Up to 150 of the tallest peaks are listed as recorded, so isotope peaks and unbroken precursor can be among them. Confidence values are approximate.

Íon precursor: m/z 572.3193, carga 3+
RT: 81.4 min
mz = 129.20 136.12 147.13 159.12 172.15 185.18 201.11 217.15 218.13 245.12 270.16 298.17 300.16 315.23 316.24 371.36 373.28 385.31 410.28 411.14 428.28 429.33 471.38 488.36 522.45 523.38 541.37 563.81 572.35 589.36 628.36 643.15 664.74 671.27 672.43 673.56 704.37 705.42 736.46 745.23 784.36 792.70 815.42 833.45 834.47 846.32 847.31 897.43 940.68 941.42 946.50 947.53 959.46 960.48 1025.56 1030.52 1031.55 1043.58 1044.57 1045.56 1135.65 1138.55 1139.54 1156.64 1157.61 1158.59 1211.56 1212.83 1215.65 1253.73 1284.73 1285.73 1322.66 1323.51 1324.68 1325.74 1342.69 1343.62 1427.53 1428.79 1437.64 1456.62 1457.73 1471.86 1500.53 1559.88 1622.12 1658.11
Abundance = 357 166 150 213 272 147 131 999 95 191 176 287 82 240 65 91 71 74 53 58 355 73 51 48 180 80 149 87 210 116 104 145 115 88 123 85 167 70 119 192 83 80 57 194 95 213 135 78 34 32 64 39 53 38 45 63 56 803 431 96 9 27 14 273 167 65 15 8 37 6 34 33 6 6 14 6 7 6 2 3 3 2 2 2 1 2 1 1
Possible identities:
#1 MLWKLPLEDTDIIK (99%)
PTMs: none | Elemental formula: C80H131N17O22S | Error: -0.8 ppm | Bond coverage: 12 of 13 | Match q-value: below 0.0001 | From protein: Rho guanine nucleotide exchange factor 17 (Arhgef17, Q80U35) | Residues: 1342-1355 | Precursor neutral mass: 1713.936 Da
Explained peaks:
147.13  y(1)
373.28  y(3)
488.36  y(4)
589.36  y(5)
704.37  y(6)
833.45  y(7)
946.50  y(8)
1043.58  y(9)
522.45  y(9)²⁺
1156.64  y(10)
1284.73  y(11)
643.15  y(11)²⁺
792.70  y(13)²⁺
245.12  b(2)
672.43  b(5)
385.31  b(6)²⁺
563.81  b(9)²⁺
1342.69  b(11)
129.20  y(1)-H2O
471.38  y(4)-NH3
815.42  y(7)-H2O
1025.56  y(9)-H2O
1138.55  y(10)-H2O
541.37  b(4)-H2O
217.15  a(2)
159.12  W immonium
705.42  y(6) isotope
834.47  y(7) isotope
947.53  y(8) isotope
1044.57  y(9) isotope
1139.54  y(10)-H2O isotope
1157.61  y(10) isotope
1285.73  y(11) isotope
1343.62  b(11) isotope

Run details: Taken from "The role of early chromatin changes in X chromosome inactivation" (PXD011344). Species of origin: Mus musculus. Experimental condition: strain: TX1072 female embryonic stem cell line or derived clone; material: embryonic stem cell nuclear extract; extract: anti-FLAG immunoprecipitation, on-bead digest. Protease for the digest: trypsin. Fragmentation: HCD; instrument: Orbitrap Fusion. Fragment masses are of low resolution, good to about 0.5 m/z.